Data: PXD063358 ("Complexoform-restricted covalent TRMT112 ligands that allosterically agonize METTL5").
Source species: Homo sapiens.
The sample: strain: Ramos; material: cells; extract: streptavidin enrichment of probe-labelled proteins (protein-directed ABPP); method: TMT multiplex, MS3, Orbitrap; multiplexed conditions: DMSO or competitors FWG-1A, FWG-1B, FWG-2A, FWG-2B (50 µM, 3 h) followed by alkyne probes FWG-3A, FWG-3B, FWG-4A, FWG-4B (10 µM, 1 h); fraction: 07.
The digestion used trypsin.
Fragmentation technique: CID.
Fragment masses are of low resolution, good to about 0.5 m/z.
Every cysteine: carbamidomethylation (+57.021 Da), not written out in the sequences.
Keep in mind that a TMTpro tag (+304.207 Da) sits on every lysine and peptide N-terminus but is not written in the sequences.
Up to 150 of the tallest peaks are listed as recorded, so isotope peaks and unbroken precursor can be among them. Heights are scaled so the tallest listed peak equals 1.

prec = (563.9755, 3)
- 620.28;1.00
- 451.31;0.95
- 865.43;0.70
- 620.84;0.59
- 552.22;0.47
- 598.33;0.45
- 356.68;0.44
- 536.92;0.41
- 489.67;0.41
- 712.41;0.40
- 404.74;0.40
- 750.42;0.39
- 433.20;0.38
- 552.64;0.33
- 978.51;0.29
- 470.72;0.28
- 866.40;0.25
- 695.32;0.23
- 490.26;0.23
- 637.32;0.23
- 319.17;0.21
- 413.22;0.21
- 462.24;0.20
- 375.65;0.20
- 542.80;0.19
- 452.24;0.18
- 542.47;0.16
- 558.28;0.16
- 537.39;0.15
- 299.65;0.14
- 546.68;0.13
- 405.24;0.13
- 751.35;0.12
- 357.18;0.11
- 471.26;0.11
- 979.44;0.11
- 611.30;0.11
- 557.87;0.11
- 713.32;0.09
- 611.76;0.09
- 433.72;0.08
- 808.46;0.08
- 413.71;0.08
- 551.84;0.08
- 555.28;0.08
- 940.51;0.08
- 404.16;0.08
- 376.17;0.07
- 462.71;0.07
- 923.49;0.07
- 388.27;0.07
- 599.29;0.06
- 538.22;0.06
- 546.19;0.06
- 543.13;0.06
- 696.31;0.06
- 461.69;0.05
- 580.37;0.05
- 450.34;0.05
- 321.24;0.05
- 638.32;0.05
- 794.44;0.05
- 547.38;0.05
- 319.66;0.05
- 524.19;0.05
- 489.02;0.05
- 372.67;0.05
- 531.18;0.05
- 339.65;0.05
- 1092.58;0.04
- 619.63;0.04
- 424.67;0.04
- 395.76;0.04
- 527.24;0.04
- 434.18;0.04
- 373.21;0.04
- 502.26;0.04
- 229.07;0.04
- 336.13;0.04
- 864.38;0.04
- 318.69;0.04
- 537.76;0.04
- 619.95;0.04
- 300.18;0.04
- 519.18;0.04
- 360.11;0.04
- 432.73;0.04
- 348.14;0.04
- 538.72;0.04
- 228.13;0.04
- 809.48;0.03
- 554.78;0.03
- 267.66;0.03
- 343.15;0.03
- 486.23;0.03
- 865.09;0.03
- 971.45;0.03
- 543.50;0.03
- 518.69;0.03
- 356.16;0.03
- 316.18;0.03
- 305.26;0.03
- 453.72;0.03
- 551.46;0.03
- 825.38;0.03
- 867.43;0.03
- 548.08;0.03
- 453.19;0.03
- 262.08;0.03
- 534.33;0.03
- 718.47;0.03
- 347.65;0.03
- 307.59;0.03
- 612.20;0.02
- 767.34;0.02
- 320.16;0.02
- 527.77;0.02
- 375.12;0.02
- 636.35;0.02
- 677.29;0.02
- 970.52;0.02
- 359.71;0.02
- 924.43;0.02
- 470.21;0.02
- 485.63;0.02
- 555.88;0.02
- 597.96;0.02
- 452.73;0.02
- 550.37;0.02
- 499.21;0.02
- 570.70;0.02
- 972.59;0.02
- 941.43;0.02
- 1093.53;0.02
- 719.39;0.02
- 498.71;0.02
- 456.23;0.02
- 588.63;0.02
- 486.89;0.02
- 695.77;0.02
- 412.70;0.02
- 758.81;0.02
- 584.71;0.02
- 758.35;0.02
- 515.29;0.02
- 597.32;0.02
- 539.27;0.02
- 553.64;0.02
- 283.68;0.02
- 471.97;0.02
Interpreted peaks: y2^2+ at 299.65; b3^2+ at 319.17; y3^2+ at 356.68; b4^2+ at 375.65; y4^2+ at 413.22; b5^2+ at 433.20; y1 at 451.31; y5-NH3^2+ or y5-H2O^2+ at 462.24; y5^2+ at 470.72; b6^2+ at 489.67; b7^2+ at 546.68; precursor-H2O^3+ at 558.28; y2 at 598.33; y2 13C at 599.29; b8^2+ or y8^2+ at 620.28; b3 at 637.32; b3 13C at 638.32; y3-NH3 at 695.32; y3 at 712.41; y3 13C at 713.32; b4 at 750.42; b4 13C at 751.35; y4-NH3 at 808.46; y4-NH3 13C at 809.48; y4 at 825.38; b5 at 865.43; b5 13C at 866.40; y5 at 940.51; y5 13C at 941.43; b6 at 978.51; b6 13C at 979.44; b7 at 1092.58; b7 13C at 1093.53
Sequence: M(ox)NALDLNM(ox)K (99%)
Molecular formula: C59[13C]14H126N14[15N]4O22S2
Theoretical neutral mass: 1688.9087 Da
Matched intensity: 53%
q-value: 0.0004
Precursor neutral mass: 1688.905 Da
Residues the ladder does not order: M1-A3